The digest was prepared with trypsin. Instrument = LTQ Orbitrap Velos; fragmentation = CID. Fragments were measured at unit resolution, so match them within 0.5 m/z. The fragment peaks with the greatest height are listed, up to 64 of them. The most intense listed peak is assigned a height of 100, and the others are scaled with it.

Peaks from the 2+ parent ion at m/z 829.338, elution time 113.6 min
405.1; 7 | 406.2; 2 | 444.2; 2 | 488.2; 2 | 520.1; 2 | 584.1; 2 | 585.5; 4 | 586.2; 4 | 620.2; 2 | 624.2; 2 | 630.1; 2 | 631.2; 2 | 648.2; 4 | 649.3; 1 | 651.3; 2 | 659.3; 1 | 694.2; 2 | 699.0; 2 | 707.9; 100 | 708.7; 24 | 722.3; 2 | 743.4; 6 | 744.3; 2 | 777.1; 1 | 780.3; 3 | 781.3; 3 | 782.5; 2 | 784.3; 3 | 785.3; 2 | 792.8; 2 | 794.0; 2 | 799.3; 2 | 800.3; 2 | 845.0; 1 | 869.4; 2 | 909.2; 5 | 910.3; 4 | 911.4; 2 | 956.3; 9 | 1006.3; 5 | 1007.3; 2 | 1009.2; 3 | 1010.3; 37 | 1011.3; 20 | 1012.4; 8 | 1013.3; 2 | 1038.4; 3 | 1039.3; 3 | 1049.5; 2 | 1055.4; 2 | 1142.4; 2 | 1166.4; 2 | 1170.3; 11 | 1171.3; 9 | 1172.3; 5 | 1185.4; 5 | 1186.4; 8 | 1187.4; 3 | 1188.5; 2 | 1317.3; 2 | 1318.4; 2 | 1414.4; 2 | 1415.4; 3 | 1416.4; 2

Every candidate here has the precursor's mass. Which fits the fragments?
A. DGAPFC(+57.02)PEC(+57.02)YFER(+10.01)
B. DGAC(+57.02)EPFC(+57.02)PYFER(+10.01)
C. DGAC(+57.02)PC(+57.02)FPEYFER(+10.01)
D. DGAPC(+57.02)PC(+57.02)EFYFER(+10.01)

DGAPFC(+57.02)PEC(+57.02)YFER(+10.01) (A). Count the b and y ions that match: 12 for A, 6 for B, 4 for C and 6 for D.

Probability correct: 99%
Peak annotations:
y(5)	784.3
y(7) +PE	1010.3
y(8) +C(+57.02)	1170.3
y(9) +F	1317.3
y(10) +P	1414.4
y(10)++	707.9
y(11)++ +A	743.4
b(6)	648.2
a(6)	620.2
a(9)	1006.3
b(6) isotope	649.3
y(5) isotope	785.3
y(7) isotope	1011.3
y(8) isotope	1171.3
y(9) isotope	1318.4